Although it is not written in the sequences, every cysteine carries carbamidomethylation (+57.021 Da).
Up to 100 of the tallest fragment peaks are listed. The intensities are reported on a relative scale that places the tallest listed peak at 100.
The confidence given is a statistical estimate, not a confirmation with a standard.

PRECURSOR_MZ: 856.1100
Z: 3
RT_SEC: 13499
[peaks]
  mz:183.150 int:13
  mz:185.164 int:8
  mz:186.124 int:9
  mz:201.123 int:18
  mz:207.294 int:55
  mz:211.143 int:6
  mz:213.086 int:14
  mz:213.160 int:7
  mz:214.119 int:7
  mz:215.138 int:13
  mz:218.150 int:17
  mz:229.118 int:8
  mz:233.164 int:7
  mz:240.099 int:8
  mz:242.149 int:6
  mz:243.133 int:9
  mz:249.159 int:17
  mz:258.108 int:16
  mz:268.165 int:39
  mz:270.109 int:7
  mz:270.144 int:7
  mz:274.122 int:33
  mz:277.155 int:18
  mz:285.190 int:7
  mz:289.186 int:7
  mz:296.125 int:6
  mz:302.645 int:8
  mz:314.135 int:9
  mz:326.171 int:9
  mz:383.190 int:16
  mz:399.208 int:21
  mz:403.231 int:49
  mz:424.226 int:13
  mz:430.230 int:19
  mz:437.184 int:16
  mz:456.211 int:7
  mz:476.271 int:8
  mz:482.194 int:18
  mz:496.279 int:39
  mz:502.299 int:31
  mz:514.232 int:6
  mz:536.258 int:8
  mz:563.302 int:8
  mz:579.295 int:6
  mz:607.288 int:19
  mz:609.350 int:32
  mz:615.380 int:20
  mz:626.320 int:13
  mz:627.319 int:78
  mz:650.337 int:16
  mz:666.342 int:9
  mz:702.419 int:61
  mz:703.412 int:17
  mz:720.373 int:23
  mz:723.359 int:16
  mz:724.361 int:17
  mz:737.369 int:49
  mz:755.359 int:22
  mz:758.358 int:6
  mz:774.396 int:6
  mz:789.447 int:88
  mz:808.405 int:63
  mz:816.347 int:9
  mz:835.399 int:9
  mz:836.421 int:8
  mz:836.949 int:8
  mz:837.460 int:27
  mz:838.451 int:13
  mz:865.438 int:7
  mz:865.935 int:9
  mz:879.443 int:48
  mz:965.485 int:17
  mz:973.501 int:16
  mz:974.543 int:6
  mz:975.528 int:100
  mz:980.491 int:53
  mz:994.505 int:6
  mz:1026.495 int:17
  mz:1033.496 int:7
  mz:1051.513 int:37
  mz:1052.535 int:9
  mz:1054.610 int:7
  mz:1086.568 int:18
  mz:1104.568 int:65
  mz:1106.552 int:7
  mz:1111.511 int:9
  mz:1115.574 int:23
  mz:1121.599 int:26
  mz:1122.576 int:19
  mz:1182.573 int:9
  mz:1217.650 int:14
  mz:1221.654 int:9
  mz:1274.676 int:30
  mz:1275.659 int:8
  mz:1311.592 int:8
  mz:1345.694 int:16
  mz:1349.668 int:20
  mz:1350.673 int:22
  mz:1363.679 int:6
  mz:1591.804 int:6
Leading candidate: LDPGLMPLPDTAAGLEWSSLVNAAK
Match probability: 99%
Alternative assignments: -
Modified residues: none; Elemental formula: C115H184N28O36S; Calculated monoisotopic mass: 2565.3149 Da; Mass error: -2.6 ppm; Explained intensity: 54%; Organism: Homo sapiens; Precursor neutral mass: 2565.308 Da
What each peak is:
975.528 y9
789.447 y8
627.319 b6
1104.568 y10
808.405 y16-NH3++
702.419 y7
403.231 y4
496.279 b5
268.165 internal-PGL
502.299 y5
1274.676 y12
837.460 b8
1350.673 b14 isotope
399.208 internal-PGLM
615.380 y6
1349.668 b14
1086.568 y10-H2O
201.123 a2
724.361 b7
218.150 y2
1345.694 y13
383.190 b4
1217.650 y11
213.086 internal-DP
183.150 internal-PL-CO
215.138 internal-LE-CO
326.171 b3
314.135 internal-PDT
243.133 internal-LE
186.124 internal-VN-CO
865.935 y17++ isotope
185.164 internal-LV-CO
229.118 b2
865.438 y17++
214.119 internal-VN
289.186 y3
213.160 internal-LV
270.109 internal-DPG
456.211 internal-PDTAA
1591.804 b16
296.125 internal-PDT-H2O
211.143 internal-PL
242.149 internal-AGL

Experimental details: The origin of the sample is Homo sapiens. Experimental condition: strain: OVISE; material: cultured cells; genotype: ARID1A mutant with tet-inducible wild-type ARID1A; treatment: doxycycline (ARID1A induction); dose: 1 µg/ml; time: 96 h; medium: RPMI 1640 with 10% fetal calf serum. Peptides were generated by digestion with trypsin. Ion dissociation was performed by HCD.